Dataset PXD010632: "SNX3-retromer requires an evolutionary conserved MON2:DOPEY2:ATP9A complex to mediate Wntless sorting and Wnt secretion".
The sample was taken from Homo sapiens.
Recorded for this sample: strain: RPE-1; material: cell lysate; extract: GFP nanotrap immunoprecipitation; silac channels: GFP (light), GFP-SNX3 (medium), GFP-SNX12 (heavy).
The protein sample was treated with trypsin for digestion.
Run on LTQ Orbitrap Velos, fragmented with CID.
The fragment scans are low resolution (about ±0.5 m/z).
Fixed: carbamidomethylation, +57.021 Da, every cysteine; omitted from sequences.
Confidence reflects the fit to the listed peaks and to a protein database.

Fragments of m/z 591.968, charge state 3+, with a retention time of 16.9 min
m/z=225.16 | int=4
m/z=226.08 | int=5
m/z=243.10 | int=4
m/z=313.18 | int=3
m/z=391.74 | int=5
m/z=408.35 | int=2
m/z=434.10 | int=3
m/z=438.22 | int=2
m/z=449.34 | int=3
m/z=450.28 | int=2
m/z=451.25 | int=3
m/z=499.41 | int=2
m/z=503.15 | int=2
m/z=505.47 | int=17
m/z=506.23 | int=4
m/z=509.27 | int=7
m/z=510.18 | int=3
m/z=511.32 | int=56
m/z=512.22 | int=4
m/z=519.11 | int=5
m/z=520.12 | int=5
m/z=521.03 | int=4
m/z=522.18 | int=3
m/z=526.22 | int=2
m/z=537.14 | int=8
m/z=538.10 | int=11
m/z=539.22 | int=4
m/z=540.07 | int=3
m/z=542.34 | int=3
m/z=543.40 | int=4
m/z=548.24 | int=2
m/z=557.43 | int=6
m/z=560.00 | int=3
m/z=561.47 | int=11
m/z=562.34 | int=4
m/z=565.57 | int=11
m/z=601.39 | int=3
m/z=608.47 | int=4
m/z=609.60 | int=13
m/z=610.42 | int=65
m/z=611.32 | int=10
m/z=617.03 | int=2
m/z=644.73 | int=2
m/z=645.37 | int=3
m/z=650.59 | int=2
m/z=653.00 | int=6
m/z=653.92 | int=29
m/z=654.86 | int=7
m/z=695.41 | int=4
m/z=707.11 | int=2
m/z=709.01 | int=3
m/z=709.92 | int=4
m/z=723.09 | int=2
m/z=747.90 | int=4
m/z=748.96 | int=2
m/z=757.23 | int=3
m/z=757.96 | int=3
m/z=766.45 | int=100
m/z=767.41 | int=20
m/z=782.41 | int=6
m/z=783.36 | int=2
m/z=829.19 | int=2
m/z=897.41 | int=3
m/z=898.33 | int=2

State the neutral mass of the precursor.
1772.882 Da, from (m/z − 1.00728) × 3.

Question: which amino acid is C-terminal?
That is arginine (R).

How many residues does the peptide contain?
It contains 16 residues.

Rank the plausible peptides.
QNPQSPPQDSSVTSK[Label:13C(6)15N(2)]R[Label:13C(6)15N(4)] (secure)

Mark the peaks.
b2 at 243.10, y8^2 at 449.34, y4 at 509.27, y4 iso1 at 510.18, y14^3 at 511.32, b5-17 at 538.10, b5-17 iso1 at 539.22, y5 at 608.47, y11^2 at 610.42, y12^2 at 653.92, y6 at 695.41, y14^2 at 766.45, y7 at 782.41, y7 iso1 at 783.36, y8 at 897.41, y8 iso1 at 898.33

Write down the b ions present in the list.
b2.